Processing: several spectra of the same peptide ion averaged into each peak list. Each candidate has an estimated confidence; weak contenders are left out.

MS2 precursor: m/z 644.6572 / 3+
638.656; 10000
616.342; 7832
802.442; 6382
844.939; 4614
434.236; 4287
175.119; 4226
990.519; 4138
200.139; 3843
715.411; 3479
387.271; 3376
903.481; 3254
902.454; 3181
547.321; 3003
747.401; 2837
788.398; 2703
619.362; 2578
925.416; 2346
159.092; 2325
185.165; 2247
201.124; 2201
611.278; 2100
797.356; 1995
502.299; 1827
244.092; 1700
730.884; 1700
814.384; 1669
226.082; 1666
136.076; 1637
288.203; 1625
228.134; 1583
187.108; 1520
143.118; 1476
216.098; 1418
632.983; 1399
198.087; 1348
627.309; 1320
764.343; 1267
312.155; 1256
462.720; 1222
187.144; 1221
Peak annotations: 175.119 (y1 +R); 288.203 (y2 +L); 387.271 (y3 +V); 502.299 (y4 +D); 616.342 (y5 +N); 715.411 (y6 +V); 802.442 (y7 +S); 903.481 (y8 +T); 990.519 (y9 +S); 730.884 (y12²⁺ +RWQ); 788.398 (y13²⁺ +D); 844.939 (y14²⁺ +I); 902.454 (y15²⁺ +D); 244.092 (b2 +QD); 814.384 (b6); 226.082 (b2-H2O); 611.278 (b5-NH3); 797.356 (b6-NH3); 925.416 (b7-NH3); 462.720 (b7-H2O²⁺); 764.343 (b13-H2O²⁺); 216.098 (a2); 638.656 (precursor-H2O³⁺); 187.108 (int. SV); 159.092 (imm(W))
Interpretation: QDIDRWQSTSVNDVLR (confidence 99%)
Backbone bonds with an ion: 14 of 15
Protein match: Vitamin B12 transporter BtuB (btuB, P06129)
Residues: 52-67

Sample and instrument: This sample is of Escherichia coli origin. Tandem mass spectra were obtained by HCD.